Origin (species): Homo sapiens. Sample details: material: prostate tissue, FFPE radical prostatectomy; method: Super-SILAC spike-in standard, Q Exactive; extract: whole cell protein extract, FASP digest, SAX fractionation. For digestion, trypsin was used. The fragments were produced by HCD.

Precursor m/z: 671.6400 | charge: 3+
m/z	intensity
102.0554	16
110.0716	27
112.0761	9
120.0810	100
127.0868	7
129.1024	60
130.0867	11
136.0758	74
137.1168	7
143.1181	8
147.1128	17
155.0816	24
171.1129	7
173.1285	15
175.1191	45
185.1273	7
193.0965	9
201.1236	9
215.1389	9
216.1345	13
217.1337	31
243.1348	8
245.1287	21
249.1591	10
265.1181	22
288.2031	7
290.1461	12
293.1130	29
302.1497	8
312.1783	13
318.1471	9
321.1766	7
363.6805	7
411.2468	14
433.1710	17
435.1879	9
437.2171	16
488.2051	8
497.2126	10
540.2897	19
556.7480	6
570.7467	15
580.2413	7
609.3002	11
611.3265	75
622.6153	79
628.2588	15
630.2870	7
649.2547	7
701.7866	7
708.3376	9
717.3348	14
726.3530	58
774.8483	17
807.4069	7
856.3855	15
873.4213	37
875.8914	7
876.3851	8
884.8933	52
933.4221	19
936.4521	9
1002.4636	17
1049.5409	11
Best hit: FPGYDSESKEFN(deam)AEVHR
How sure: 0.99
Next best: none close
Intensity explained: 71%
Residues whose order the peaks leave open: S6-E7, S8-K9
Fragment ions:
102.0554	16	Imm-E
110.0716	27	Imm-H
112.0761	9	?
120.0810	100	Imm-F
127.0868	7	internal-PG-28
129.1024	60	?
130.0867	11	?
136.0758	74	Imm-Y
137.1168	7	?
143.1181	8	?
147.1128	17	?
155.0816	24	internal-PG
171.1129	7	?
173.1285	15	?
175.1191	45	y_1
185.1273	7	?
193.0965	9	?
201.1236	9	?
215.1389	9	?
216.1345	13	internal-SK
217.1337	31	a_2
243.1348	8	?
245.1287	21	b_2
249.1591	10	?
265.1181	22	?
288.2031	7	?
290.1461	12	?
293.1130	29	?
302.1497	8	b_3
312.1783	13	y_2
318.1471	9	internal-PGY
321.1766	7	?
363.6805	7	y_6(2+)
411.2468	14	y_3
433.1710	17	internal-PGYD
435.1879	9	?
437.2171	16	y_7(2+)
488.2051	8	?
497.2126	10	?
540.2897	19	y_4
556.7480	6	?
570.7467	15	b_10(2+)
580.2413	7	b_5
609.3002	11	y_10(2+)
611.3265	75	y_5
622.6153	79	y_16(3+)
628.2588	15	?
630.2870	7	?
649.2547	7	?
701.7866	7	?
708.3376	9	y_6-18
717.3348	14	y_12(2+)
726.3530	58	y_6
774.8483	17	y_13(2+)
807.4069	7	?
856.3855	15	y_14(2+)
873.4213	37	y_7
875.8914	7	y_15-18(2+)
876.3851	8	y_15-17(2+)
884.8933	52	y_15(2+)
933.4221	19	y_16(2+)
936.4521	9	?
1002.4636	17	y_8
1049.5409	11	?